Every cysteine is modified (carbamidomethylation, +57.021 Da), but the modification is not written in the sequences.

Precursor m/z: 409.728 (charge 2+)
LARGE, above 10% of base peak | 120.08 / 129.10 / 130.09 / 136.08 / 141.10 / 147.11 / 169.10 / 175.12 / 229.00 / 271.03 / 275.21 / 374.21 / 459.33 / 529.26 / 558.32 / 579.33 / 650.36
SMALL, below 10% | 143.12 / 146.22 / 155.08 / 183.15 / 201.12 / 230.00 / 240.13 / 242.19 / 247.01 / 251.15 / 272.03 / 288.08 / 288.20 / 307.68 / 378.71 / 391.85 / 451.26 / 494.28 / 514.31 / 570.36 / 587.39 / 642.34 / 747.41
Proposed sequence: APAQYIR 0.99
Mods: none
Formula: C37H59N11O10
Monoisotopic mass: 817.4446 Da
Intensity explained: 33%
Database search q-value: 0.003
Source protein: SNW domain-containing protein 1 (SNW1, Q13573)
Residues: 172-178
Measured neutral mass: 817.441 Da
Specificity: one end was not made by the enzyme
Peak annotations:
136.08	immonium Y
141.10	a2
169.10	b2
175.12	y1
240.13	b3
288.20	y2
374.21	y6++
451.26	y3
579.33	y4
650.36	y5
747.41	y6

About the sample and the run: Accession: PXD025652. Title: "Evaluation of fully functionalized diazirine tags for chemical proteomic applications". The biological material was derived from Homo sapiens. Digestion of the proteins employed trypsin. Instrument: Orbitrap Fusion Lumos, HCD.